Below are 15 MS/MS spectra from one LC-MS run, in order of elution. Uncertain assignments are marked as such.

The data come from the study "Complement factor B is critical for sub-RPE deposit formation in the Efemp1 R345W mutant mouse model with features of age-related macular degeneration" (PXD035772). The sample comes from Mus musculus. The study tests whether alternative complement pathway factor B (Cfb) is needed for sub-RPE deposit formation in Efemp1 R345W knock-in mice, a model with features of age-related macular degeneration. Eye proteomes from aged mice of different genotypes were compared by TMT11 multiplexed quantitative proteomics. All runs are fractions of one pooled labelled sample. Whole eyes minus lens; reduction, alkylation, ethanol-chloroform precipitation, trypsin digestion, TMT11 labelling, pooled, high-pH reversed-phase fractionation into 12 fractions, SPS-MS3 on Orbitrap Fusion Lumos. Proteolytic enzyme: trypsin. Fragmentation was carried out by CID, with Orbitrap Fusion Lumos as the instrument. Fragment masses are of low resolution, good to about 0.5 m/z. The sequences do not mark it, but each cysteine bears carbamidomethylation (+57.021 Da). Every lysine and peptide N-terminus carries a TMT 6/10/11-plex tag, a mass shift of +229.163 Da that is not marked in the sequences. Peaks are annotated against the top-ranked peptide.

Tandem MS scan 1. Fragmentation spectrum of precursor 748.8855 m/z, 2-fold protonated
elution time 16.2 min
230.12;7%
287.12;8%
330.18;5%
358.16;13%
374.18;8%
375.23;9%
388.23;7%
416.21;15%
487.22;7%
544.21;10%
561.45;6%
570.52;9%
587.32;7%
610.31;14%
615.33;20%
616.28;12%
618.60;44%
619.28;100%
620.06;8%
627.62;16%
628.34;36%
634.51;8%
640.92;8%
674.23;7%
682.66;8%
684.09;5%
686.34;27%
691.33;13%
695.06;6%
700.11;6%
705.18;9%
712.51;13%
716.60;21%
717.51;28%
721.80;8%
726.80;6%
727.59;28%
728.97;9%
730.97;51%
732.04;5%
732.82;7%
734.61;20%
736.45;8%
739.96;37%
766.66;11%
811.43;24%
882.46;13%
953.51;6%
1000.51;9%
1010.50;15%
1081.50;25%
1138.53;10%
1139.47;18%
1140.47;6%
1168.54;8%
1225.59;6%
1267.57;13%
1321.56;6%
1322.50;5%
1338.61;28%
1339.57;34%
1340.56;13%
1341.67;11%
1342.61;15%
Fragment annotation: no assignments
Match: no peptide assigned
Neutral mass: 1495.756 Da

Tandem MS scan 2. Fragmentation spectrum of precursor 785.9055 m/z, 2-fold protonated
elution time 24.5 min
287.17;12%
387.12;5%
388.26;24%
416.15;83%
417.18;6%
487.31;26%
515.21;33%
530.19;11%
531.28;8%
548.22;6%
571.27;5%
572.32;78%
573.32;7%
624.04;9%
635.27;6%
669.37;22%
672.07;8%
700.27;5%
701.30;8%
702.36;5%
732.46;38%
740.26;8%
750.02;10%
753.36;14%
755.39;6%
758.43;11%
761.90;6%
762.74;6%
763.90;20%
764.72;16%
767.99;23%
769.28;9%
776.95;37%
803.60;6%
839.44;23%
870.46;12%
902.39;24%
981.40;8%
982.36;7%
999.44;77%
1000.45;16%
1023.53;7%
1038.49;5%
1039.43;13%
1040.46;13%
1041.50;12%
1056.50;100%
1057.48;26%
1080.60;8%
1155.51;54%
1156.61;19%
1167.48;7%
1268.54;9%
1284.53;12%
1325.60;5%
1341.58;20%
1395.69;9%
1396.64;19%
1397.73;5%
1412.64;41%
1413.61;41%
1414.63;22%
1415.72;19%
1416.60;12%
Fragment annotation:
548.22  y6
635.27  y7
732.46  y8
902.39  y10
999.44  y11
1056.50  y12
1155.51  y13
1284.53  y14
287.17  b1
416.15  b2
515.21  b3
572.32  b4
669.37  b5
839.44  b7
1023.53  b9
1080.60  b10
1167.48  b11
1268.54  b12
1325.60  b13
1396.64  b14
387.12  y4-NH3
530.19  y6-H2O
981.40  y11-H2O
1038.49  y12-H2O
1039.43  y12-NH3
388.26  a2
487.31  a3
776.95  parent-H2O 2+
417.18  b2 M+1
573.32  b4 M+1
1000.45  y11 M+1
1057.48  y12 M+1
1156.61  y13 M+1
1397.73  b14 M+1
Match: GEVGPP[+15.9949]GPSGSTGAR - more likely than not, 75%
Neutral mass: 1569.796 Da

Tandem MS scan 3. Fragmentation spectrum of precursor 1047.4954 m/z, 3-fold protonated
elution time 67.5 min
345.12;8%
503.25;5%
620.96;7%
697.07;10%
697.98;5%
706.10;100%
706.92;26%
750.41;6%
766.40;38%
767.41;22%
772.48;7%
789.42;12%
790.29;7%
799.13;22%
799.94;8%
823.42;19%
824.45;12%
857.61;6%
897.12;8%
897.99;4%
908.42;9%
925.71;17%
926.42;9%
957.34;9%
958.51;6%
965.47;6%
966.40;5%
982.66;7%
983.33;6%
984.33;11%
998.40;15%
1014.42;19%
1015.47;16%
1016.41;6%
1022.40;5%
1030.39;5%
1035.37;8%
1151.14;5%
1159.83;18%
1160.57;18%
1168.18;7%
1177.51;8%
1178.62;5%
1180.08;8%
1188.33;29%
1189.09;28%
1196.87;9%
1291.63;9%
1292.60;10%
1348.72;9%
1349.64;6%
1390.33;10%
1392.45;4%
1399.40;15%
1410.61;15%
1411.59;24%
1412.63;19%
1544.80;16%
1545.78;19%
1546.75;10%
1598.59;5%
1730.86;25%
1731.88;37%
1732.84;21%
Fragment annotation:
345.12  y3
503.25  y5
789.42  y8
957.34  y10
1014.42  y11
620.96  y13 2+
1410.61  y15
706.10  y15 2+
799.13  y17 2+
897.12  y19 2+
925.71  y20 2+
982.66  y21 2+
1159.83  y25 2+
1188.33  y26 2+
766.40  b6
823.42  b7
1177.51  b11
1291.63  b12
1348.72  b13
1544.80  b15
1730.86  b17
1160.57  b11-NH3
767.41  b6 M+1
790.29  y8 M+1
824.45  b7 M+1
958.51  y10 M+1
1178.62  b11 M+1
1349.64  b13 M+1
1545.78  b15 M+1
Match: GP[+15.9949]P[+15.9949]GPVGPP[+15.9949]GSNGPVGEP[+15.9949]GPEGPAGNDGTP[+15.9949]GR - less likely, 30%
Neutral mass: 3139.464 Da

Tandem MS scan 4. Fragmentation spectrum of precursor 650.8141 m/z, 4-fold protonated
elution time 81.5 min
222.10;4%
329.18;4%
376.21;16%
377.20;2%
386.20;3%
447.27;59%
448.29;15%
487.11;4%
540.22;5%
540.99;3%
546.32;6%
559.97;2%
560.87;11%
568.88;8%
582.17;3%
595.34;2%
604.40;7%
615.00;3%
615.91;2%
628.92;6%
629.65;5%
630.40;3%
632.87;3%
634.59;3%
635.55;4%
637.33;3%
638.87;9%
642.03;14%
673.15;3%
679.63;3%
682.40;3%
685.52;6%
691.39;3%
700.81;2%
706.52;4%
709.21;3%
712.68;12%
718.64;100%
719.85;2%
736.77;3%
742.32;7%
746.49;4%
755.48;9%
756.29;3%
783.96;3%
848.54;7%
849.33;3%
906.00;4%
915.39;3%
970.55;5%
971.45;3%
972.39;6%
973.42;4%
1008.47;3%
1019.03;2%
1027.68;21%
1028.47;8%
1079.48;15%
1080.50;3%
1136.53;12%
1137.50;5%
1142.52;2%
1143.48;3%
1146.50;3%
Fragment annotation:
376.21  y1
447.27  y2
546.32  y3
560.87  b7 2+
691.39  b10 2+
755.48  b11 2+
783.96  b12 2+
848.54  b13 2+
906.00  b14 2+
1027.68  b16 2+
638.87  b9-H2O 2+
377.20  y1 M+1
448.29  y2 M+1
Match: HFQDSEFSSSQGEDENVAK with an M+1 precursor - almost certain, 99%
Calculated mass: 2598.2240 Da; Neutral mass: 2599.227 Da (M+1 peak)

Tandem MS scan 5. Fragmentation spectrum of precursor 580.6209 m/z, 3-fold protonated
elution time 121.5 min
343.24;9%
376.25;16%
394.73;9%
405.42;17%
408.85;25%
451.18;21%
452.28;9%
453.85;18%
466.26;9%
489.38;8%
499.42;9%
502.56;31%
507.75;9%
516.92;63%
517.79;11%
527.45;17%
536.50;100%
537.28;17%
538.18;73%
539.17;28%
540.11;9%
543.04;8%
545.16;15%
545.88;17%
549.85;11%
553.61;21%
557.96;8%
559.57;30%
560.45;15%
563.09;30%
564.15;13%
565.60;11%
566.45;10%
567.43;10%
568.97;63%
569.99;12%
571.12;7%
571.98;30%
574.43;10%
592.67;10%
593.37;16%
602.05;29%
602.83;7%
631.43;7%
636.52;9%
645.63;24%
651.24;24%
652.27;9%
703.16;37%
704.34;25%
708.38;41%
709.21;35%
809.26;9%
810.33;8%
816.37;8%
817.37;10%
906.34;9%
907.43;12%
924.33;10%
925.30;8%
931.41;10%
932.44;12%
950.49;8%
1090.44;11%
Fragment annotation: no assignments
Match: no peptide assigned
Neutral mass: 1738.841 Da

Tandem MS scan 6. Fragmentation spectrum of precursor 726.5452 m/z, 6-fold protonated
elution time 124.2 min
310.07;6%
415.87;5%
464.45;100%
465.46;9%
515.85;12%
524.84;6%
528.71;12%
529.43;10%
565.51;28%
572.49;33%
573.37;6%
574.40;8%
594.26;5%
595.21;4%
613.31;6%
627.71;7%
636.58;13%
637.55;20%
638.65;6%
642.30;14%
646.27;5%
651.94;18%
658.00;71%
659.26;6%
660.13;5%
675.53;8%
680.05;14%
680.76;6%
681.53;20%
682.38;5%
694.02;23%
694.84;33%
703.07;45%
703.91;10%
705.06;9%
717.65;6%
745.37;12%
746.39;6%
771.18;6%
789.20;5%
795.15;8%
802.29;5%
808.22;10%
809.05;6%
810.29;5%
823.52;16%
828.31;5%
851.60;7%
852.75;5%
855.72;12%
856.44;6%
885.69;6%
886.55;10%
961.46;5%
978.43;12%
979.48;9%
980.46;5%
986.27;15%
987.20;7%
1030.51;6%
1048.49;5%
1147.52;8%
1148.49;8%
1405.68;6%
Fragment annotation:
415.87  y3 2+
464.45  y4 2+
528.71  y5 2+
572.49  y6 2+
636.58  y7 2+
680.05  y8 2+
986.27  y13 2+
823.52  y18 3+
855.72  y19 3+
646.27  b4
745.37  b5
961.46  b7
1048.49  b8
1147.52  b9
574.40  b9 2+
703.07  b11 2+
1030.51  b8-H2O
808.22  b13 2+ or y10 2+
746.39  b5 M+1
Match: EVSTVSESVQEPLSSPPQEAAPEEEQSQSEPPKK with an M+2 precursor - almost certain, 98%
Calculated mass: 4351.2163 Da; Neutral mass: 4353.228 Da (M+2 peak)

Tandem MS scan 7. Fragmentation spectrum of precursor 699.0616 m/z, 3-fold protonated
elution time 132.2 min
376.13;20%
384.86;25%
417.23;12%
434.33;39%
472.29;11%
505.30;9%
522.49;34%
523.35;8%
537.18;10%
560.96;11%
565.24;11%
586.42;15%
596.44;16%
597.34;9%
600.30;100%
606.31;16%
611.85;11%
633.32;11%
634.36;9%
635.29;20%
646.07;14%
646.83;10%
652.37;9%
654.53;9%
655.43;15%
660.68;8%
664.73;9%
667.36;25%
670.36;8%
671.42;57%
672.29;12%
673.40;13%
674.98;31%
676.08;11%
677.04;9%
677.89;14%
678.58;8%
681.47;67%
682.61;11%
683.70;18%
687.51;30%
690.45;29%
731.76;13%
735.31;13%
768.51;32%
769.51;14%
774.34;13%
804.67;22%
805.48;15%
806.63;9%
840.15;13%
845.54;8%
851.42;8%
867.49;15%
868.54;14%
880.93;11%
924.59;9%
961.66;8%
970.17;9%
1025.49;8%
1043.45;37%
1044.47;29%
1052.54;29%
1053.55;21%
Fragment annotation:
417.23  y3
774.34  y7
845.54  y8
1043.45  y10
522.49  y10 2+
586.42  y11 2+
768.51  b6
867.49  b7
434.33  b7 2+
924.59  b8
1052.54  b9
840.15  b16 2+
670.36  y6-NH3
1025.49  y10-H2O
804.67  b15 2+ or y16 2+
769.51  b6 M+1
1044.47  y10 M+1
1053.55  b9 M+1
Match: TVGPIAVGQPTASQAAELR - almost certain, 99%
Calculated mass: 2094.1636 Da; Neutral mass: 2094.163 Da

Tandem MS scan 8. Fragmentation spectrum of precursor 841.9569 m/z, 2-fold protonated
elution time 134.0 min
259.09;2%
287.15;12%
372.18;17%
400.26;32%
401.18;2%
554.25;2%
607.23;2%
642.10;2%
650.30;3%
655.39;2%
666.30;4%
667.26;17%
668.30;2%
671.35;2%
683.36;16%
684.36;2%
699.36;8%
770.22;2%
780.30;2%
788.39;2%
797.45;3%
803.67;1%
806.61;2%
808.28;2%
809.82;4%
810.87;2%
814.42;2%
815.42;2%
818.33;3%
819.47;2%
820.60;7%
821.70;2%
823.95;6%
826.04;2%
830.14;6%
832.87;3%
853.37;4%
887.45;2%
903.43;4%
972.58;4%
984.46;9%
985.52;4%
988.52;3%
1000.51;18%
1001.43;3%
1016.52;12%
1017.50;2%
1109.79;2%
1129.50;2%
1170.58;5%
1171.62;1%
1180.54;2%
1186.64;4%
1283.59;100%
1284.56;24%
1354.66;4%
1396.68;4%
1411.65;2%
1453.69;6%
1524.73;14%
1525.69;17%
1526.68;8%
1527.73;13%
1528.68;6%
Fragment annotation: no assignments
Match: unidentified
Neutral mass: 1681.899 Da

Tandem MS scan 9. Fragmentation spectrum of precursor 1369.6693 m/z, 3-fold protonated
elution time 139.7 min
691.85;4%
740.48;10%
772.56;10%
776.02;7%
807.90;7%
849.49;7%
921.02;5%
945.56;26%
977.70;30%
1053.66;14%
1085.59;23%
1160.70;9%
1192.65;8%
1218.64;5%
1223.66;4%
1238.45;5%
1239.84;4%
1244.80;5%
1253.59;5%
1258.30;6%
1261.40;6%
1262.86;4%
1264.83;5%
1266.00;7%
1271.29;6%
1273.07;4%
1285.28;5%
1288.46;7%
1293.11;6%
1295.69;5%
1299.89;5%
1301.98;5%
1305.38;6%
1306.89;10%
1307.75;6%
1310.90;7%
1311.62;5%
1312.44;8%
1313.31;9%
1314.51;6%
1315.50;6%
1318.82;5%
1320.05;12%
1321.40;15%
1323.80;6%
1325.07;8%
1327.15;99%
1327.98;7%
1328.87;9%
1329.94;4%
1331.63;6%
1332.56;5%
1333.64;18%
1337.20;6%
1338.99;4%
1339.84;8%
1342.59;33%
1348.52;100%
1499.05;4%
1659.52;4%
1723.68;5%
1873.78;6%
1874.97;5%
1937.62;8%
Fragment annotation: no assignments
Match: unidentified
Neutral mass: 4105.986 Da

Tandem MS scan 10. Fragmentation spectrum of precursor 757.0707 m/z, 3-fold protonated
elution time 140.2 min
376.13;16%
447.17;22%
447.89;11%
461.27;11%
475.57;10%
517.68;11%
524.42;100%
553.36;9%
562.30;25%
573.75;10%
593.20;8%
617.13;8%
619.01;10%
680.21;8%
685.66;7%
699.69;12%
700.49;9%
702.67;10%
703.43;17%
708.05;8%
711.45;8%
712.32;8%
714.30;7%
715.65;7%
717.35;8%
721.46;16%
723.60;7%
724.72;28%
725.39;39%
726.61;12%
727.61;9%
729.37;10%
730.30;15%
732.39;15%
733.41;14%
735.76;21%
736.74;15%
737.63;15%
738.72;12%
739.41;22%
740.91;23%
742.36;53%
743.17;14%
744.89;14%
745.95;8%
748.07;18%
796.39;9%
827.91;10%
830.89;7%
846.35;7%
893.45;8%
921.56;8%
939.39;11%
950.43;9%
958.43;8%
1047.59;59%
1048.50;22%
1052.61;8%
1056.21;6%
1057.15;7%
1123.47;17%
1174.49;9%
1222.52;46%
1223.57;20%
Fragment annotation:
376.13  y1
562.30  y3
796.39  y5
893.45  y6
447.17  y6 2+
950.43  y7
1047.59  y8
524.42  y8 2+
573.75  y9 2+
939.39  b5
1123.47  b7
1222.52  b8
737.63  b11 2+
1048.50  y8 M+1
1223.57  b8 M+1
Match: CEEW[+3.9949]TIAVPGPPHSVK - highly likely, 85%
Calculated mass: 2268.1978 Da; Neutral mass: 2268.190 Da

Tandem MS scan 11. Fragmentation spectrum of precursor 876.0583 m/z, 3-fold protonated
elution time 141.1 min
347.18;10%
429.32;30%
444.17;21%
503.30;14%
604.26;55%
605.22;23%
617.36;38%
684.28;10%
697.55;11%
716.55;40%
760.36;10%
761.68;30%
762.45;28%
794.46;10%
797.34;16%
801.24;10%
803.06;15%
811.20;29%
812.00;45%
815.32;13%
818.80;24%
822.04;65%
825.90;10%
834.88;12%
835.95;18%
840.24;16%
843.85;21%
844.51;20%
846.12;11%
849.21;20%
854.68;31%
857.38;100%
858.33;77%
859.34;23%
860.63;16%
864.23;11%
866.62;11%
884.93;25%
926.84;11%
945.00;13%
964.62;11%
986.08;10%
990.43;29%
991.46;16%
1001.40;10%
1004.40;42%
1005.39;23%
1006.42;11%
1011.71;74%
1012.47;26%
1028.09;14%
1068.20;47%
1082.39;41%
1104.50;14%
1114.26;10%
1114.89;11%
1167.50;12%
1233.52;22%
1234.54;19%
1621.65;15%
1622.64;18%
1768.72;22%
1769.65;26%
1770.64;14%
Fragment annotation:
347.18  y3
444.17  y4
604.26  y5
760.36  y7
857.38  y8
429.32  y8 2+
1004.40  y9
818.80  y14 2+
990.43  b7
1104.50  b8
1233.52  b9
697.55  b10 2+
1621.65  b12
811.20  b12 2+
1768.72  b13
884.93  b13 2+
1011.71  b16 2+
840.24  y8-NH3
1082.39  b17-H2O 2+
761.68  b11 2+ or y13 2+
605.22  y5 M+1
991.46  b7 M+1
1005.39  y9 M+1
1234.54  b9 M+1
1622.64  b12 M+1
1769.65  b13 M+1
Match: GVTCEDVNECEVFPGVCPN[+0.9840]GR with an M+1 precursor - more likely than not, 65%
Neutral mass: 2625.153 Da (M+1 peak)

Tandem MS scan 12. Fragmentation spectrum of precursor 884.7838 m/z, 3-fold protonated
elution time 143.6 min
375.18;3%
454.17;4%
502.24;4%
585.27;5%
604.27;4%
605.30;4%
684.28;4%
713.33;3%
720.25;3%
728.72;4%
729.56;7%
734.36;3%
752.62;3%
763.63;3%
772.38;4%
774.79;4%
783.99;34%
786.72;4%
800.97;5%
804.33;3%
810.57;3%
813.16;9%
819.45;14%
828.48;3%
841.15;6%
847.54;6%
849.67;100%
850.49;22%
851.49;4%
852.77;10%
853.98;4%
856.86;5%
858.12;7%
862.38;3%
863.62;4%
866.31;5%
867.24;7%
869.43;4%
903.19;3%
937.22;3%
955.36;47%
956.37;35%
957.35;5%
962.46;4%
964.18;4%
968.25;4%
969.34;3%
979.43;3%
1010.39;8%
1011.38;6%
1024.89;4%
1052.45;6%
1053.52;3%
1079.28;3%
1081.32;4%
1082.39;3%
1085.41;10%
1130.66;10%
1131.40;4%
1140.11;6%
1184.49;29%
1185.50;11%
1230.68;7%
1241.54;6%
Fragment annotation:
375.18  y3
604.27  y6
1010.39  y9
800.97  y15 2+
849.67  y16 2+
962.46  y18 2+
955.36  b7
1052.45  b8
772.38  b13 2+
813.16  b14-H2O 2+
1130.66  b20-H2O 2+
956.37  b7 M+1
1011.38  y9 M+1
Match: EPDTGPEPPPPLSVYQN[+0.9840]GTATVR - more likely than not, 80% or EPDTGPEPPPPLSVYQ[+0.9840]NGTATVR - less likely, 5%
Too few site-determining ions to place the modification firmly.
Neutral mass: 2651.330 Da

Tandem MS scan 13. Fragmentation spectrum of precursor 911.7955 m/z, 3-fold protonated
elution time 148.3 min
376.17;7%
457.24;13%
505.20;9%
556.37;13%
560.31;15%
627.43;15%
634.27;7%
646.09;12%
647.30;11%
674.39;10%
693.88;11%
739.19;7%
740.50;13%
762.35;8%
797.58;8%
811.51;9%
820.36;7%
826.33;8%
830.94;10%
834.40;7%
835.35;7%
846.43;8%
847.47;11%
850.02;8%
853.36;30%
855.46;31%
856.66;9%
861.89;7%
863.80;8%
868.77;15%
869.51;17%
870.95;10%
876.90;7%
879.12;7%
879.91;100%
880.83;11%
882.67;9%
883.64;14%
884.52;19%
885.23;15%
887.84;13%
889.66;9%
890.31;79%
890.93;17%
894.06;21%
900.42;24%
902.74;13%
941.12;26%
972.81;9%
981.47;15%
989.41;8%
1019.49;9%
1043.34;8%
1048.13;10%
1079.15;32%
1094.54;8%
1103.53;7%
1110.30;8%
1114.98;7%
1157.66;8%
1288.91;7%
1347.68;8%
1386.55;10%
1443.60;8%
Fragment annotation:
376.17  y1
505.20  y2
634.27  y3
834.40  y5
981.47  y6
1094.54  y7
646.09  y9 2+
1347.68  y10
674.39  y10 2+
941.12  y16 2+
853.36  b5
1386.55  b11
693.88  b11 2+
1443.60  b12
820.36  b14 2+
876.90  b15 2+
1114.98  b19 2+
883.64  y15-H2O 2+
811.51  b14-H2O 2+
1019.49  a7
Match: QM[+31.9898]NMSPPPGNAGPVIM[+15.9949]SLEEK - less likely, 20% or QMNM[+31.9898]SPPPGNAGPVIM[+15.9949]SLEEK - less likely, 15%
Too few site-determining ions to place the modification firmly.
Neutral mass: 2732.365 Da

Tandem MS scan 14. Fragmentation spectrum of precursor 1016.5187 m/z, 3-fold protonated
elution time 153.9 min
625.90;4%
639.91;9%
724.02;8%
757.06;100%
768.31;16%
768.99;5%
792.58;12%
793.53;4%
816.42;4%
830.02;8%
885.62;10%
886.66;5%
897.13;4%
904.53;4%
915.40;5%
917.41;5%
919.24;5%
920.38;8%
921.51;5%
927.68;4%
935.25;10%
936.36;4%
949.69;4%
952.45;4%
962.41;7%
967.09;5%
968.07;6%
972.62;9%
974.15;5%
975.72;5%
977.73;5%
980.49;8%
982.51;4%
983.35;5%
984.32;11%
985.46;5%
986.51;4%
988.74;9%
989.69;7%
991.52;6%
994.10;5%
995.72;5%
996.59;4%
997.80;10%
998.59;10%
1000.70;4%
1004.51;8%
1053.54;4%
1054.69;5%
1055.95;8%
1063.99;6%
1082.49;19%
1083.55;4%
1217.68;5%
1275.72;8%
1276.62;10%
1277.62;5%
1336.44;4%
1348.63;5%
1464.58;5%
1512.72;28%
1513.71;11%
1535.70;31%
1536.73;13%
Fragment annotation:
1217.68  y8
1512.72  y11
757.06  y11 2+
792.58  y12 2+
885.62  y14 2+
1082.49  b8
639.91  b10 2+
1464.58  b12
1535.70  b13
768.31  b13 2+
917.41  b7-H2O
935.25  y15 2+ or b7
1083.55  b8 M+1
1513.71  y11 M+1
1536.73  b13 M+1
Match: GSEPATYM[+15.9949]PVSVAPPTPAW[+31.9898]QPETK - less likely, 30%
Neutral mass: 3046.534 Da

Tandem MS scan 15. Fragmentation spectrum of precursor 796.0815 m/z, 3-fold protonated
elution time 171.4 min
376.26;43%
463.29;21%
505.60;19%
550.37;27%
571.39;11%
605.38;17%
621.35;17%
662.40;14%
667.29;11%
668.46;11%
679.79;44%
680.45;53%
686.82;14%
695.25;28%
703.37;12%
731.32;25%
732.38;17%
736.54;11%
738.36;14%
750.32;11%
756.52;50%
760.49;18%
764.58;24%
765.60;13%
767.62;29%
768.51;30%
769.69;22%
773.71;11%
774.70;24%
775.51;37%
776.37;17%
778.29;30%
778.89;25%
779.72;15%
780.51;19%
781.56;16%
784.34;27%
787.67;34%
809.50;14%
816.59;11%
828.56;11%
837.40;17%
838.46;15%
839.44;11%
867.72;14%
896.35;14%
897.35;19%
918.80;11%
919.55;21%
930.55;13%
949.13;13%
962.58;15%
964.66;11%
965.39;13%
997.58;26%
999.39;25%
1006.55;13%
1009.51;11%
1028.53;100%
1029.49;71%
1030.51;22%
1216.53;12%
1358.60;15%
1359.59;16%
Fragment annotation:
376.26  y1
463.29  y2
550.37  y3
621.35  y4
750.32  y5
837.40  y6
1358.60  y11
679.79  y11 2+
736.54  y12 2+
571.39  b3
731.32  b4
1028.53  b7
775.51  b12 2+
962.58  b16 2+
703.37  a4
828.56  y14 2+ or b5
1029.49  b7 M+1
Match: EVICPSIPGYGFSEASSK - almost certain, 99%
Calculated mass: 2385.2292 Da; Neutral mass: 2385.223 Da